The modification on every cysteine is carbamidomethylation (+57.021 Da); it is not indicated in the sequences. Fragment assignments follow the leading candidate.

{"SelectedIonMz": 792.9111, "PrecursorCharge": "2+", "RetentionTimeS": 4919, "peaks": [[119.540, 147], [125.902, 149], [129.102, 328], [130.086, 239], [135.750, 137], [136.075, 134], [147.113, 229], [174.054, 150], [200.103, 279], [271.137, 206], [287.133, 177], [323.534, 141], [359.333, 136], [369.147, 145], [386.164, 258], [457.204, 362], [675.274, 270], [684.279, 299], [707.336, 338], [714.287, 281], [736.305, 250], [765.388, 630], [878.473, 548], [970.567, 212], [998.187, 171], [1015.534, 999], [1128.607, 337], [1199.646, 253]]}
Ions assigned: 200.103 is int. AQ; 271.137 is int. AQA; 369.147 is b4-NH3; 386.164 is b4; 457.204 is b5; 707.336 is b7; 765.388 is y6; 878.473 is y7; 1015.534 is y8; 1128.607 is y9; 1199.646 is y10
Best hit: ADAQAIHIFSENLR (0.90)
Error: +1.3 ppm | Explained intensity: 56% | Bonds covered: 5 of 13 | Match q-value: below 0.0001 | Taxon: Bacillus atrophaeus | Observed mass: 1583.808 Da | Order not shown by the fragments: A1-Q4, F9-R14

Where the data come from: Species of origin: Bacillus atrophaeus ATCC 9372. The peptides result from digestion with trypsin. MS used: Q Exactive HF.